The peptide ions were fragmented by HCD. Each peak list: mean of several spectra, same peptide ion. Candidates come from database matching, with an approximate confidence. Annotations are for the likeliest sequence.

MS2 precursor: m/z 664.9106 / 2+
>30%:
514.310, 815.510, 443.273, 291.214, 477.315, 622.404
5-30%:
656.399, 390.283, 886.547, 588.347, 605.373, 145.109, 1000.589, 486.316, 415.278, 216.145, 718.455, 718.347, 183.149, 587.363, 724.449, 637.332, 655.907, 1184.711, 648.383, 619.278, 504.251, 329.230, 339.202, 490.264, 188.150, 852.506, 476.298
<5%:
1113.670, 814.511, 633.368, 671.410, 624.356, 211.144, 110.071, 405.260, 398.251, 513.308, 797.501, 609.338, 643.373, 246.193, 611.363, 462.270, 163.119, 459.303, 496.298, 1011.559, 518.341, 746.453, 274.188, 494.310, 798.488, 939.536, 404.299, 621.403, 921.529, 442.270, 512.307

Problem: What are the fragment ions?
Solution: 291.214: y1 +K[+144.1021], 390.283: y2 +V, 477.315: y3 +S, 605.373: y4 +Q, 718.455: y5 +L, 815.510: y6 +P, 886.547: y7 +A, 1000.589: y8 +N, 1113.670: y9 +L, 216.145: b1 +[+144.1021]-A, 329.230: b2 +L, 443.273: b3 +N, 514.310: b4 +A, 611.363: b5 +P, 724.449: b6 +L, 852.506: b7 +Q, 939.536: b8 +S, 274.188: y1-NH3, 459.303: y3-H2O, 587.363: y4-H2O, 588.347: y4-NH3, 797.501: y6-H2O, 798.488: y6-NH3, 496.298: b4-H2O, 921.529: b8-H2O, 188.150: a1, 415.278: a3, 486.316: a4, 655.907: prec-H2O 2+, 656.399: prec-NH3 2+, 183.149: int. PL-CO, 211.144: int. PL, 339.202: int. PLQ, 145.109: intact tag

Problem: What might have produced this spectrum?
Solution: [+144.1021]-ALNAPLQSVK[+144.1021]
Confidence: almost certain, 99%
Could also be: nothing close